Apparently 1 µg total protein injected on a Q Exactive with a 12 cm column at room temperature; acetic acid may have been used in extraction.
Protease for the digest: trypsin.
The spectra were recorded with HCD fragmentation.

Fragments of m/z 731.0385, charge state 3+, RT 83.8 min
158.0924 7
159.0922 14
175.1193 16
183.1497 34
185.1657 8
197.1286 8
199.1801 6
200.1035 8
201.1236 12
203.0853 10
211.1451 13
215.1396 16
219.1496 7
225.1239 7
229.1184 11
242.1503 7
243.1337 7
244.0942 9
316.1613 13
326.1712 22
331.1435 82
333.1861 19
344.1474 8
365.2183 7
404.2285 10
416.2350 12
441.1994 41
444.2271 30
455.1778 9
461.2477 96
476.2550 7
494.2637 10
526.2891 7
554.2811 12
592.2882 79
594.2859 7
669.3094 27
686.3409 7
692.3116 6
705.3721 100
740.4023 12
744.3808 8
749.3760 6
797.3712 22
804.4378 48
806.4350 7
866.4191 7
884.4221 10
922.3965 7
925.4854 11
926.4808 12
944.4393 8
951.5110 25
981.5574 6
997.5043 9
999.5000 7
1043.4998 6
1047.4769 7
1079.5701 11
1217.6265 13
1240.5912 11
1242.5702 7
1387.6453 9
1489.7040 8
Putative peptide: MAQIPIDDIDQFVLMGAGTR (99%)
Molecular formula: C95H155N25O30S2 | Precursor error: +5.6 ppm | Explained intensity: 73% | Backbone bonds with an ion: 14 of 19 | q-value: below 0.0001 | Observed mass: 2190.094 Da | Order not fixed by the main ion series: M1-A2, P5-D8, G18-T19
Interpreted peaks: 158.0924 [y1-NH3+] | 175.1193 [y1+] | 183.1497 [internal IP-CO] | 200.1035 [internal AQ] | 201.1236 [internal ID-CO] | 203.0853 [b2+] | 211.1451 [internal IP] | 229.1184 [internal ID] | 242.1503 [internal QI] | 244.0942 [internal DQ] | 316.1613 [y3-NH3+] | 326.1712 [internal PID] | 331.1435 [b3+] | 333.1861 [y3+] | 344.1474 [internal IDD] | 404.2285 [y4+] | 416.2350 [a4+] | 441.1994 [internal PIDD] | 444.2271 [b4+] | 461.2477 [y5+] | 476.2550 [y9++] | 554.2811 [internal PIDDI] | 592.2882 [y6+] | 669.3094 [internal PIDDID] | 705.3721 [y7+] | 804.4378 [y8+] | 884.4221 [b8+] | 951.5110 [y9+] | 997.5043 [b9+] | 1079.5701 [y10+] | 1240.5912 [b11+]